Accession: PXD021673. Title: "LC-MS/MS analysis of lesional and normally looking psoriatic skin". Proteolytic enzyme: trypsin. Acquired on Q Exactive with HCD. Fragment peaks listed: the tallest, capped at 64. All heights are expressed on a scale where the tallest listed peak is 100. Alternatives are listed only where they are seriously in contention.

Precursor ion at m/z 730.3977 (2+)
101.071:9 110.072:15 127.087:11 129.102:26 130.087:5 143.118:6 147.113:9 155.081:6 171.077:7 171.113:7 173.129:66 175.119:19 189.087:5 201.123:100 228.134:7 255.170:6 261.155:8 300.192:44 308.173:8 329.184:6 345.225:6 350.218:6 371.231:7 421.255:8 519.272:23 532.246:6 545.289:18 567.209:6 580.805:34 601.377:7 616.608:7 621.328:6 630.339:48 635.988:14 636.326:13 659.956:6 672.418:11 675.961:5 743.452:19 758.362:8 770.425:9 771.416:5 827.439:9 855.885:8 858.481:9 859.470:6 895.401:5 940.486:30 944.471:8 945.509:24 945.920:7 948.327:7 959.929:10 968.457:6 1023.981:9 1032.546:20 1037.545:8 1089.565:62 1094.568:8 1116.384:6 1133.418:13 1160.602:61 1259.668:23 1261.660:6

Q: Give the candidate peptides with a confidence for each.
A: TVVAGSSDAAQKAVR (99%)

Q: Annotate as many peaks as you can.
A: 101.071 (Q immonium); 143.118 (int(VA-CO)); 171.113 (int(VA)); 173.129 (a2); 175.119 (y1); 201.123 (b2); 228.134 (int(VAG)); 300.192 (b3); 345.225 (y3); 371.231 (b4); 545.289 (y11++); 580.805 (y12++); 601.377 (y5); 621.328 (y13-H2O++); 630.339 (y13++); 672.418 (y6); 743.452 (y7); 858.481 (y8); 945.509 (y9); 1032.546 (y10); 1089.565 (y11); 1160.602 (y12); 1259.668 (y13)